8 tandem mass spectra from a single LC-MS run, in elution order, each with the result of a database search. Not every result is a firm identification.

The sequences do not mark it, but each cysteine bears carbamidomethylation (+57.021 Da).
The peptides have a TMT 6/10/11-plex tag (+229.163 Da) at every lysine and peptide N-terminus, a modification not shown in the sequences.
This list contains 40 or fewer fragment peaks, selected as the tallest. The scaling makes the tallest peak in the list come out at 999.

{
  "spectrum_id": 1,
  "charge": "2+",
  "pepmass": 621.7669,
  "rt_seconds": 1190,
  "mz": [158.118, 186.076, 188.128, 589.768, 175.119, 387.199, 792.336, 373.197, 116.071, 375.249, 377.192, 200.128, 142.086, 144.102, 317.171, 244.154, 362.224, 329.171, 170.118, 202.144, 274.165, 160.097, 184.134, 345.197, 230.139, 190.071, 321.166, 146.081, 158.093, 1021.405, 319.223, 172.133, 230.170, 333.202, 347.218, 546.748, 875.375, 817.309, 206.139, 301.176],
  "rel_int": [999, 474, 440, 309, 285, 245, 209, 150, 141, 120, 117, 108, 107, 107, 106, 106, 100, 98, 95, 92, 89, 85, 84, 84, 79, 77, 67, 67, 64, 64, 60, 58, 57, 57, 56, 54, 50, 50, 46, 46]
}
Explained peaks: 175.119 = y1 | 345.197 = b1 | 792.336 = b4 | 158.093 = y1-17 | 387.199 = y3-64 | 875.375 = b5-64 | 589.768 = p-64^2+ | 230.170 = intact tag
Best match: DW(diox)NDM(ox)ER (tentative, 40%)
Precursor neutral mass: 1241.519 Da

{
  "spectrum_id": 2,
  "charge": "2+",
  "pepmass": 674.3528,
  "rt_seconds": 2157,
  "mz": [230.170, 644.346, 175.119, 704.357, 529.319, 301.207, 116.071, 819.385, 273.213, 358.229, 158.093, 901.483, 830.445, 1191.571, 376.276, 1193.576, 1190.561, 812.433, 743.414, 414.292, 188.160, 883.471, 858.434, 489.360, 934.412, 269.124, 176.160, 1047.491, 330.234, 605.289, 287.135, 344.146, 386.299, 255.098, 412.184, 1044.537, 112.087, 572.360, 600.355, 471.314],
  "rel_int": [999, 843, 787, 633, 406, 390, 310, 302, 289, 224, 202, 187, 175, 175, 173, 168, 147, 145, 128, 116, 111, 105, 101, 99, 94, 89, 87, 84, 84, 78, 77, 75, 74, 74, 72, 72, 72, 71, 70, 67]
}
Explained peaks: 175.119 = y1 | 605.289 = y5 | 704.357 = y6 | 819.385 = y7 | 934.412 = y8 | 1047.491 = y9 | 301.207 = b1 | 414.292 = b2 | 529.319 = b3 | 644.346 = b4 | 743.414 = b5 | 830.445 = b6 | 901.483 = b7 | 1044.537 = b8 | 158.093 = y1-17 | 287.135 = y2-17 | 812.433 = b6-18 | 883.471 = b7-18 | 273.213 = a1 | 386.299 = a2 | 344.146 = internal LDD | 112.087 = imm. R-17 | 230.170 = intact tag
Best match: ALDDVSAE(me)ER (good, 90%)
Theoretical neutral mass: 1346.6881 Da
Matched intensity: 75%
Bonds covered: 9 of 9
Species: Mus musculus
Precursor neutral mass: 1346.691 Da

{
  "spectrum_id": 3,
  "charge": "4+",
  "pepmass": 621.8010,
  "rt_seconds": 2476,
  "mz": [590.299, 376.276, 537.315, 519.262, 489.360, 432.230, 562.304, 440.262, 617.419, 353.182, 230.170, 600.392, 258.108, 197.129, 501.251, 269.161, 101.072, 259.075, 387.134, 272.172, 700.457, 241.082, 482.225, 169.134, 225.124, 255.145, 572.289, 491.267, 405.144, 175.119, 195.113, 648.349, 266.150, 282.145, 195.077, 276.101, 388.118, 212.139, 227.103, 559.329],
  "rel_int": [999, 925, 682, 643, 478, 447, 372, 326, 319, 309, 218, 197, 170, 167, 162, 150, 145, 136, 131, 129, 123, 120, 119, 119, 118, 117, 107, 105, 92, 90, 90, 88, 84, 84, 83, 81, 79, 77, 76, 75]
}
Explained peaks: 175.119 = y1 | 272.172 = y2 | 440.262 = y4 | 537.315 = y5 | 269.161 = y5^2+ | 432.230 = b2 | 519.262 = b3 | 590.299 = b4 | 255.145 = y2-17 | 648.349 = y6-18 | 501.251 = b3-18 | 572.289 = b4-18 | 491.267 = a3 | 562.304 = a4 | 169.134 = internal PV-28 | 195.113 = internal PP | 197.129 = internal PV | 227.103 = internal EP | 266.150 = internal APP | 282.145 = internal PPS | 353.182 = internal SAPP | 230.170 = intact tag
Best match: SDSAPPSPVSATVPEEEPPAPR and a calcium ion in place of two protons (+37.947 Da), position not fixed by the fragments (tentative, 40%)
Precursor neutral mass: 2483.175 Da

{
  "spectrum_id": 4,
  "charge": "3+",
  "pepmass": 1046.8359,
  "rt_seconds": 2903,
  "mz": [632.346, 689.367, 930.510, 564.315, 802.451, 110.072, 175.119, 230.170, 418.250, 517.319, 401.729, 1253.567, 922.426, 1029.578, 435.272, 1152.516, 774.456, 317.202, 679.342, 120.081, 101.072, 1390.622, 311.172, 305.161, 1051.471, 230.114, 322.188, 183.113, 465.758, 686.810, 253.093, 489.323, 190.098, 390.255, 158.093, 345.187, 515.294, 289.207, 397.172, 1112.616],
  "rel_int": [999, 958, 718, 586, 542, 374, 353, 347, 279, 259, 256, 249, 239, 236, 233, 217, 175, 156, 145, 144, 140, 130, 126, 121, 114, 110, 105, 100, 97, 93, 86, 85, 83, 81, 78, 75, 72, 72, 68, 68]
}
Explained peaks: 175.119 = y1 | 322.188 = y2 | 435.272 = y3 | 564.315 = y4 | 679.342 = y5 | 922.426 = y7 | 1051.471 = y8 | 1152.516 = y9 | 1253.567 = y10 | 1390.622 = y11 | 317.202 = b1 | 418.250 = b2 | 517.319 = b3 | 632.346 = b4 | 689.367 = b5 | 802.451 = b6 | 930.510 = b7 | 1029.578 = b8 | 158.093 = y1-17 | 305.161 = y2-17 | 686.810 = y11-18^2+ | 1112.616 = b9-18 | 289.207 = a1 | 390.255 = a2 | 489.323 = a3 | 774.456 = a6 | 230.114 = internal TQ | 253.093 = internal DH | 101.072 = imm. Q | 110.072 = imm. H | 120.081 = imm. F | 230.170 = intact tag
Best match: STVDGLQVTQLNM(ox)DHTTENEDELFR picked at isotope +1 (firm, 98%)
Theoretical neutral mass: 3136.4822 Da
Matched intensity: 91%
Bonds covered: 18 of 24
Species: Mus musculus
Precursor neutral mass: 3137.486 Da (M+1 peak)

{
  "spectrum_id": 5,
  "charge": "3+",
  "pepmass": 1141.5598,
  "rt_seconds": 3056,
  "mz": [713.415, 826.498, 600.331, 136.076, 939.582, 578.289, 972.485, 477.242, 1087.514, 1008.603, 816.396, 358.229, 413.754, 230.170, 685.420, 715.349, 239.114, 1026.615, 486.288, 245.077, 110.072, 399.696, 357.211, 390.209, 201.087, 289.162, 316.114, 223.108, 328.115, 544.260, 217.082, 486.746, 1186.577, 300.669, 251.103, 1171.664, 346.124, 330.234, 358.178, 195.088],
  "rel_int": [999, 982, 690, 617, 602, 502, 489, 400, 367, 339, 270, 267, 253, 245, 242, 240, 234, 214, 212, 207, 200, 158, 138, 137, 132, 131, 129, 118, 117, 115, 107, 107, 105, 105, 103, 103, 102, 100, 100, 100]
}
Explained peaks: 289.162 = y3 | 390.209 = y4 | 477.242 = y5 | 578.289 = y6 | 715.349 = y7 | 358.178 = y7^2+ | 816.396 = y8 | 972.485 = y10 | 486.746 = y10^2+ | 1087.514 = y11 | 544.260 = y11^2+ | 1186.577 = y12 | 358.229 = b1 | 486.288 = b2 | 600.331 = b3 | 713.415 = b4 | 826.498 = b5 | 939.582 = b6 | 1026.615 = b7 | 399.696 = y8-18^2+ | 1008.603 = b7-18 | 1171.664 = b8-18 | 330.234 = a1 | 685.420 = a4 | 201.087 = internal AE | 217.082 = internal TD | 223.108 = internal SY-28 | 239.114 = internal TH | 245.077 = internal ED | 251.103 = internal SY | 316.114 = internal AED | 328.115 = internal DET-18 | 346.124 = internal DET | 110.072 = imm. H | 136.076 = imm. Y | 230.170 = intact tag
Best match: QQNLILSYAEDETDVEGTVN(deam)GVTHTSTGGR picked at isotope +1 (good, 90%)
Theoretical neutral mass: 3420.6484 Da
Matched intensity: 94%
Bonds covered: 16 of 29
Species: Mus musculus
Precursor neutral mass: 3421.658 Da (M+1 peak)

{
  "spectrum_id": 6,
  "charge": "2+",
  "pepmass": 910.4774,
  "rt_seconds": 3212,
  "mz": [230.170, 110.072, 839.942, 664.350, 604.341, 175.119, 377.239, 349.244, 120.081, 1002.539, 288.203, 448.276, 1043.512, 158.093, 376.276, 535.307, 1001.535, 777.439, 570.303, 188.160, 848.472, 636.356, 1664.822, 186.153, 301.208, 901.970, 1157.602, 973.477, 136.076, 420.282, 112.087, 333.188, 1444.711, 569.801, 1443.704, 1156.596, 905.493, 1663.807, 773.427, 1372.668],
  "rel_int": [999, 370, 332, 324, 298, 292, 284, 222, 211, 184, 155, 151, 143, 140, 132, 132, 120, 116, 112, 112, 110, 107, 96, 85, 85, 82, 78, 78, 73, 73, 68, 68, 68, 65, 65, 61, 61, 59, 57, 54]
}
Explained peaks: 175.119 = y1 | 333.188 = y3 | 604.341 = y6 | 1043.512 = y11 | 1156.596 = y12 | 1372.668 = y14 | 1443.704 = y15 | 377.239 = b1 | 448.276 = b2 | 535.307 = b3 | 664.350 = b4 | 777.439 = b5 | 848.472 = b6 | 905.493 = b7 | 158.093 = y1-17 | 569.801 = y12-18^2+ | 349.244 = a1 | 420.282 = a2 | 636.356 = a4 | 112.087 = imm. R-17 | 120.081 = imm. F | 230.170 = intact tag | 1157.602 = y12 isotope | 1444.711 = y15 isotope
Best match: FASEIAGVD(-h2o)DLGTTGR (tentative, 45%); or FASEIAGVDD(-h2o)LGTTGR (tentative, 45%)
Species: Mus musculus
Precursor neutral mass: 1818.940 Da

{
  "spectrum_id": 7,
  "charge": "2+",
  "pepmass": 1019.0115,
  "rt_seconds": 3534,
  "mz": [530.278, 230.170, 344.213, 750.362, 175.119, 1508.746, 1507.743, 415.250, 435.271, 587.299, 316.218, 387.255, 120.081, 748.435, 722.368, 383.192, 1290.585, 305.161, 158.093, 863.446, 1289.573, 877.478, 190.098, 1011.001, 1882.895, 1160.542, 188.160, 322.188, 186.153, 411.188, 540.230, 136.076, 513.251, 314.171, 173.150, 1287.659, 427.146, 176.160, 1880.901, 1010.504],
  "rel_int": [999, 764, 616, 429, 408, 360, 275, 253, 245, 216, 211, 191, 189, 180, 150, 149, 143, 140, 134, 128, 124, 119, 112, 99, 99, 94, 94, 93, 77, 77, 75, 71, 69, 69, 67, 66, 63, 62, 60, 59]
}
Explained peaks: 175.119 = y1 | 322.188 = y2 | 435.271 = y3 | 748.435 = y6 | 877.478 = y7 | 1287.659 = y11 | 1507.743 = y13 | 344.213 = b1 | 415.250 = b2 | 530.278 = b3 | 587.299 = b4 | 750.362 = b5 | 863.446 = b6 | 1160.542 = b9 | 1289.573 = b10 | 158.093 = y1-17 | 305.161 = y2-17 | 513.251 = b3-17 | 316.218 = a1 | 387.255 = a2 | 722.368 = a5 | 1010.504 = p-17^2+ | 314.171 = internal ELA | 411.188 = internal ID(-h2o)AE | 427.146 = internal D(-h2o)AEE | 120.081 = imm. F | 136.076 = imm. Y | 230.170 = intact tag | 1011.001 = p-17^2+ isotope | 1290.585 = b10 isotope | 1508.746 = y13 isotope
Best match: NADGYID(-h2o)AEELAEIFR (fair, 75%); or NADGYIDAE(-h2o)ELAEIFR (speculative, 15%)
Species: Mus musculus
Precursor neutral mass: 2036.008 Da

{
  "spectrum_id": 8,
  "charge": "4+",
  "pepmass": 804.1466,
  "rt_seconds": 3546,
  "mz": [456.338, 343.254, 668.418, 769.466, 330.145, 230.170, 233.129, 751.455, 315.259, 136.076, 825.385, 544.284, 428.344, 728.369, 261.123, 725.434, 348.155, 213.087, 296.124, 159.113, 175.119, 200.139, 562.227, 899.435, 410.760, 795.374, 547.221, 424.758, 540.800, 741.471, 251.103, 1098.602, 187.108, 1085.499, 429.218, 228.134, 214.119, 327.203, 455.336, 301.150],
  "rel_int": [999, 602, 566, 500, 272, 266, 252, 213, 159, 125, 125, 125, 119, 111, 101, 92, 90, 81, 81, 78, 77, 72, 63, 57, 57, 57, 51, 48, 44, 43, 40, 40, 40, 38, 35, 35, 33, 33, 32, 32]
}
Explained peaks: 175.119 = y1 | 544.284 = y5 | 728.369 = y7 | 899.435 = y9 | 562.227 = y11^2+ | 343.254 = b1 | 456.338 = b2 | 668.418 = b4 | 769.466 = b5 | 429.218 = y4-18 | 825.385 = y8-17 | 751.455 = b5-18 | 1098.602 = b8-18 | 315.259 = a1 | 428.344 = a2 | 741.471 = a5 | 159.113 = internal SV-28 | 187.108 = internal SV | 200.139 = internal NI-28 | 213.087 = internal PD | 214.119 = internal VN | 228.134 = internal NI | 233.129 = internal PY-28 | 251.103 = internal YS | 261.123 = internal PY | 301.150 = internal SVN | 327.203 = internal VNI | 330.145 = internal PYS-18 | 348.155 = internal PYS | 136.076 = imm. Y | 230.170 = intact tag
Best match: LIPDTPYSVNIVALYSDGEGNPSPSQGR with a calcium ion in place of two protons (+37.947 Da); the site is not settled (tentative, 40%)
Precursor neutral mass: 3212.557 Da

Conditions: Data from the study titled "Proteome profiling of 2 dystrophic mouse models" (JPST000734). Sample organism: Mus musculus. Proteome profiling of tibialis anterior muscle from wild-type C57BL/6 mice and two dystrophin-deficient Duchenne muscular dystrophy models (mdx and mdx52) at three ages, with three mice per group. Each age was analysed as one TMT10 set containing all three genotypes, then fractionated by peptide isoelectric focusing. Conditions of this sample: strain: C57BL/6 background; material: tibialis anterior muscle; health: mixed: healthy and Duchenne muscular dystrophy models; multiplexed genotypes: wild type, mdx, mdx52 (3 mice each); fraction: IEF fraction 14. Proteins were subjected to digestion with trypsin. Mass spectrometer Q Exactive, fragmentation HCD.